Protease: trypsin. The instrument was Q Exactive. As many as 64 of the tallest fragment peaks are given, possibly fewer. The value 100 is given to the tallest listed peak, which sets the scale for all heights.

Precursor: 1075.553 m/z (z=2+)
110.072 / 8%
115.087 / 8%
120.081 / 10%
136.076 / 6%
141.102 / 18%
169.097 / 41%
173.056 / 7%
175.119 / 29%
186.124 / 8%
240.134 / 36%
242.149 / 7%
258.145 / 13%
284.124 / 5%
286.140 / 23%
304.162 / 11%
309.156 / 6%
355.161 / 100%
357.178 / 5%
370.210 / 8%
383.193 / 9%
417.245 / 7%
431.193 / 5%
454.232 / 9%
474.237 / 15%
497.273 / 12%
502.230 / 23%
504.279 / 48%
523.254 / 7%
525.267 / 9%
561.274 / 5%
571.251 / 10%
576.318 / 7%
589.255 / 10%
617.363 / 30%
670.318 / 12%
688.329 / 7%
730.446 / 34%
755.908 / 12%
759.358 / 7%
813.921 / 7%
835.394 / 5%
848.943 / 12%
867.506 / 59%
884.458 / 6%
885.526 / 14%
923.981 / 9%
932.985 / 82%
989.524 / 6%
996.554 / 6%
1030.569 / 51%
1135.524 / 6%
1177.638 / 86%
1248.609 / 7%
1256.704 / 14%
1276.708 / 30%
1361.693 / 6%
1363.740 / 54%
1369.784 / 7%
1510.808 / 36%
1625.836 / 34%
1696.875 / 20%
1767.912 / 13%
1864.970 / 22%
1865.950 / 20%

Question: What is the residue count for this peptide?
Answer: It contains 19 residues.

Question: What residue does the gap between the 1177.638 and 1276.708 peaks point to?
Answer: The distance between the peaks is 99.070, which fits the residue mass of valine (V), 99.068.

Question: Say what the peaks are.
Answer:
175.119	y1
304.162	y2
417.245	y3
504.279	y4
617.363	y5
730.446	y6
867.506	y7
1030.569	y8
1177.638	y9
1276.708	y10
1363.740	y11
1510.808	y12
755.908	y12++
1625.836	y13
1696.875	y14
848.943	y14++
1767.912	y15
884.458	y15++
1864.970	y16
932.985	y16++
989.524	y17++
173.056	b2
286.140	b3
383.193	b4
454.232	b5
525.267	b6
923.981	b17++
258.145	a3
497.273	a6
141.102	internal PA-CO
169.097	internal PA
240.134	internal PAA
355.161	internal PAAD
502.230	internal PAADF
110.072	Imm-H
120.081	Imm-F
136.076	Imm-Y

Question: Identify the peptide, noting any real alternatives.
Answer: DGLPAADFSVFYHLISIER [0.99]

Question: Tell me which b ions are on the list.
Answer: b2, b3, b4, b5, b6 and b17.